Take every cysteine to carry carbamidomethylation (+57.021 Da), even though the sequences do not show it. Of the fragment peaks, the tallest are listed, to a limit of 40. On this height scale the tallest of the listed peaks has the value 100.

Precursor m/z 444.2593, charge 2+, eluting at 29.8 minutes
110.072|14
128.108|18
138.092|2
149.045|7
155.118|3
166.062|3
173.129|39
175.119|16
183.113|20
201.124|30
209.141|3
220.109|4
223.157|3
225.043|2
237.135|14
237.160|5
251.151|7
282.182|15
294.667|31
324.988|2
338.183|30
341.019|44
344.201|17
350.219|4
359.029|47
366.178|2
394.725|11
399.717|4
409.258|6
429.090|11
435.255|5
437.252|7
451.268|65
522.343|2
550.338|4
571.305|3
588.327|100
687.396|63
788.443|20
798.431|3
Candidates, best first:
* VTVHLYR - almost certain, 99%
Mods: none
Theoretical neutral mass: 886.5025 Da
Precursor error: +1.8 ppm
Explained intensity: 77%
Species: Homo sapiens
Measured neutral mass: 886.504 Da
Assignments: 588.33 (y4); 451.27 (y3); 687.40 (y5); 173.13 (a2); 294.67 (y4²⁺); 201.12 (b2); 338.18 (y2); 183.11 (b2-H2O); 788.44 (y6); 344.20 (y5²⁺); 175.12 (y1); 282.18 (b3-H2O); 237.14 (int. VH); 110.07 (immonium H); 394.73 (y6²⁺); 251.15 (int. HL); 437.25 (b4); 409.26 (a4); 435.26 (p-H2O²⁺); 550.34 (b5); 350.22 (int. VHL); 223.16 (int. HL-CO); 209.14 (int. VH-CO); 571.31 (y4-NH3); 522.34 (a5)

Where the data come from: The specimen is from Homo sapiens. Fragmentation: HCD.